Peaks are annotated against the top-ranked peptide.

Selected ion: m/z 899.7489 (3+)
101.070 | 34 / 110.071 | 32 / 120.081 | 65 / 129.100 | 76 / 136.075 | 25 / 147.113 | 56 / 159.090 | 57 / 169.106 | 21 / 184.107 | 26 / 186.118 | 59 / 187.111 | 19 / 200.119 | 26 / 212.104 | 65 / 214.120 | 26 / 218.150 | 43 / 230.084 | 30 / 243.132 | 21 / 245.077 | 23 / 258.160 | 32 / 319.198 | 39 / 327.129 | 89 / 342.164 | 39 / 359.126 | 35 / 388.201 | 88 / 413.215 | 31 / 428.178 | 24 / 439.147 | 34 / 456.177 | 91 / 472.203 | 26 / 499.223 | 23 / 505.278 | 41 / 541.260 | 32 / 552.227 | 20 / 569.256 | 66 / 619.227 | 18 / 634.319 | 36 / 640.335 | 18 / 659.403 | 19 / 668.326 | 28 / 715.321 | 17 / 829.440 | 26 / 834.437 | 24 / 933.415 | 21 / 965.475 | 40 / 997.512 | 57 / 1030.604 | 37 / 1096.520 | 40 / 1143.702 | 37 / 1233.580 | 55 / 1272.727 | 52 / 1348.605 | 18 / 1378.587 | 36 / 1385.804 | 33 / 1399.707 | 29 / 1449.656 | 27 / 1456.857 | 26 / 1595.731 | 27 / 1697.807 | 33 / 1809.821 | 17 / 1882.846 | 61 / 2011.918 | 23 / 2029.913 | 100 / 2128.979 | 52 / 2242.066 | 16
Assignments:
| m/z | ion |
|---|---|
| 2029.91 | y17 |
| 456.18 | b4 |
| 327.13 | b3 |
| 569.26 | b5 |
| 212.10 | b2 |
| 120.08 | F immonium |
| 1882.85 | y16 |
| 159.09 | W immonium |
| 147.11 | y1 |
| 1233.58 | y10 |
| 2128.98 | y18 |
| 218.15 | y2 |
| 505.28 | y4 |
| 965.48 | y8 |
| 1096.52 | y9 |
| 319.20 | y3 |
| 634.32 | y5 |
| 439.15 | b4-NH3 |
| 101.07 | Q immonium |
| 110.07 | H immonium |
| 541.26 | a5 |
| 668.33 | b6 |
| 1449.66 | y12 |
| 472.20 | NDEL internal |
| 184.11 | a2 |
| 428.18 | a4 |
| 834.44 | y7 |
| 2011.92 | y17-H2O |
| 245.08 | DE internal |
| 933.42 | y16-NH3^2 |
| 243.13 | EL internal |
| 552.23 | b5-NH3 |
| 640.34 | a6 |
| 1348.61 | y11 |
| 2242.07 | y19 |
Interpretation: PNDELVFGQTFTDHMMTVEWTAK
Posterior probability: 99%
PTMs: none
Chemical formula: C120H177N29O38S2
Theoretical neutral mass: 2696.2251 Da
Mass error: -0.1 ppm
Bonds covered: 17 of 22
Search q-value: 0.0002

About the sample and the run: The proteins underwent trypsin digestion.